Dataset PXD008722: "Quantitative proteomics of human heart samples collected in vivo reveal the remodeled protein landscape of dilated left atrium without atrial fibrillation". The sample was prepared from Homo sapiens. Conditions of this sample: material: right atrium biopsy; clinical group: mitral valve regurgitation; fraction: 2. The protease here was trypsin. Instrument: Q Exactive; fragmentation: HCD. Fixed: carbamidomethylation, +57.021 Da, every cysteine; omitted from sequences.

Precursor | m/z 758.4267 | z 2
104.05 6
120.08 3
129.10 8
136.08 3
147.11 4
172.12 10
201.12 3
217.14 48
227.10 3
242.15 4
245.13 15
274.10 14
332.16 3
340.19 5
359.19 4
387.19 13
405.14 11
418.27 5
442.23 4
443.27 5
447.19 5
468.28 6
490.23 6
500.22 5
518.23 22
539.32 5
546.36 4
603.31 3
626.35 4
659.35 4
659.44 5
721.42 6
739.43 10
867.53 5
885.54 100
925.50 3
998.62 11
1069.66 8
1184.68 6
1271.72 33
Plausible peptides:
#1 MISDAIPELKASIK | 99%
Modifications: none | Formula: C67H118N16O21S | Theoretical neutral mass: 1514.8378 Da | Precursor error: +0.7 ppm | Bond coverage: 9 of 13 | Measured neutral mass: 1514.839 Da | Residues whose order the peaks leave open: M1-I2, P7-E8, A11-I13
Peak annotations: 104.05 is immonium M, 129.10 is y1-H2O, 147.11 is y1, 201.12 is internal IS, 217.14 is a2, 227.10 is internal PE, 245.13 is b2, 274.10 is internal SDA, 332.16 is b3, 340.19 is internal IPE, 387.19 is internal ISDA, 418.27 is y4, 443.27 is y8++, 447.19 is b4, 468.28 is internal PELK, 490.23 is a5, 500.22 is b5-H2O, 518.23 is b5, 539.32 is internal PELKA, 546.36 is y5, 626.35 is internal PELKAS, 659.44 is y6, 867.53 is y8-H2O, 885.54 is y8, 998.62 is y9, 1069.66 is y10, 1184.68 is y11, 1271.72 is y12